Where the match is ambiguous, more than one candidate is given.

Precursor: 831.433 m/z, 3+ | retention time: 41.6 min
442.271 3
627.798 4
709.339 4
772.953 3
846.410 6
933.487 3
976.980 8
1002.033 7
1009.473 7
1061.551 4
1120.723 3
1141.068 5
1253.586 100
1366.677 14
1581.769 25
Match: LVSAAVEQLNTLPFYHSFWNR, probable, 90%
Theoretical neutral mass: 2491.2648 Da
Explained intensity: 83%
Bond coverage: 8 of 20
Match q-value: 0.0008
Fragment annotation: 442.271 = b5, 709.339 = y5, 846.410 = y6, 1009.473 = y7, 1061.551 = y17²⁺, 1253.586 = y9, 1366.677 = y10, 1581.769 = y12

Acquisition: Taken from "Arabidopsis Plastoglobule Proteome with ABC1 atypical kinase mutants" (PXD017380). Taxonomy: Arabidopsis thaliana. Sample details: strain: Col-0; time: 2.5 weeks growth; medium: soil, 16 hour photoperiod. enzyme=trypsin. The instrument in this experiment was Q Exactive.